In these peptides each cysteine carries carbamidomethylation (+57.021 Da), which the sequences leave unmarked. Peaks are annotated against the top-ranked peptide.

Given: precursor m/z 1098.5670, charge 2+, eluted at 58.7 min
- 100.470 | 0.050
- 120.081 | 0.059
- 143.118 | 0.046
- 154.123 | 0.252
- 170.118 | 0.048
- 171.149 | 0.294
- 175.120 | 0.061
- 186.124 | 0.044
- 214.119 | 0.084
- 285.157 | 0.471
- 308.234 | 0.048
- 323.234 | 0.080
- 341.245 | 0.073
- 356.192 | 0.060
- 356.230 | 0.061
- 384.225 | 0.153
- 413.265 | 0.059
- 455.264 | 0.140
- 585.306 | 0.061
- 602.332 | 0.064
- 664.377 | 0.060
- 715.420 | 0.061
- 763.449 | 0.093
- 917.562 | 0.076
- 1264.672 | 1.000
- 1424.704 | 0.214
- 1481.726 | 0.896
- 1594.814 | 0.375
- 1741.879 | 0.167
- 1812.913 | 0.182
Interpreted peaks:
175.120 y1 +R
664.377 y5
763.449 y6 +V
1264.672 y11
1424.704 y12 +C
1481.726 y13 +G
1594.814 y14 +L
1741.879 y15 +F
1812.913 y16 +A
285.157 b3 +AVN
384.225 b4 +V
455.264 b5 +A
602.332 b6 +F
715.420 b7 +L
585.306 b6-17
143.118 a2
356.230 a4
186.124 internal-VN-28
214.119 internal-VN
120.081 imm F
Candidates: {"AVNVAFLGCPGFAEVLQTFR": "99%"}
Modifications: only the fixed ones | Molecular formula: C101H154N26O27S | Monoisotopic mass: 2195.1197 Da | Error: -0.1 ppm | Organism: Mus musculus | Precursor neutral mass: 2195.119 Da

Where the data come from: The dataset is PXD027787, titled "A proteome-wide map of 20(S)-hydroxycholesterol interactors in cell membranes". The sample material stems from Mus musculus. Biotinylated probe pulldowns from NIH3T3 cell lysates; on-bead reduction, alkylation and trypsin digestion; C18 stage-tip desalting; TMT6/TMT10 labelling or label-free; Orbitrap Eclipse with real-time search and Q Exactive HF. Sample conditions: strain: NIH3T3; material: cell lysate; extract: biotinylated 20(S)-hydroxycholesterol probe pulldown. Cleaved with trypsin. MS2 fragmentation method: HCD.